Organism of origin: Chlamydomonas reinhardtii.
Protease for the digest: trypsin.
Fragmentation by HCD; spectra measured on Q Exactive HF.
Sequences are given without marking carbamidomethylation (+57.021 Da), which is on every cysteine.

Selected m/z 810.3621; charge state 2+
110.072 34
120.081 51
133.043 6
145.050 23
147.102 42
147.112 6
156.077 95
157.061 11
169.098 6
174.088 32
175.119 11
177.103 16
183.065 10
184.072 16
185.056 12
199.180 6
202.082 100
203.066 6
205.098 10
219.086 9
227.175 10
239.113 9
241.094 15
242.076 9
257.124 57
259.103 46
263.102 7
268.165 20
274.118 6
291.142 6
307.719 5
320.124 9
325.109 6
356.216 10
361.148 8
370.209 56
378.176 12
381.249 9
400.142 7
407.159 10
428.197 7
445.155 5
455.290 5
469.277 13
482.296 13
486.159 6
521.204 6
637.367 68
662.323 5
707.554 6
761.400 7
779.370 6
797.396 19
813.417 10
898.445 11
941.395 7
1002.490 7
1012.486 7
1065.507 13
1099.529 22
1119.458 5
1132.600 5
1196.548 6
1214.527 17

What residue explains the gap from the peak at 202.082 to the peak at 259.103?
The two peaks differ by 57.021; this matches glycine (G), residue mass 57.021.

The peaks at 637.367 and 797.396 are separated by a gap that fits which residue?
Subtraction gives 160.029, which matches the residue mass of cysteine (C) with carbamidomethylation (160.031).

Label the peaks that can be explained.
156.08 -> y1; 257.12 -> y2; 370.21 -> y3; 469.28 -> y4; 637.37 -> y6; 797.40 -> y7; 898.45 -> y8; 1012.49 -> y9; 1099.53 -> y10; 202.08 -> b2; 259.10 -> b3; 521.20 -> b5; 239.11 -> y2-H2O; 184.07 -> b2-H2O; 185.06 -> b2-NH3; 241.09 -> b3-H2O; 242.08 -> b3-NH3; 174.09 -> a2; 169.10 -> PA internal; 177.10 -> GF-CO internal; 203.07 -> DS internal; 205.10 -> GF internal; 263.10 -> FD internal; 268.17 -> PAV internal; 320.12 -> GFD internal; 381.25 -> PAVL internal; 407.16 -> SGFD internal; 428.20 -> CPAV internal; 482.30 -> PAVLT internal; 110.07 -> imm(H); 120.08 -> imm(F); 133.04 -> imm(C(cam))

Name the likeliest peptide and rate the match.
{"NSGFDSNTCPAVLTH": 0.99}

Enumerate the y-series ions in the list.
y1, y2, y3, y4, y6, y7, y8, y9 and y10.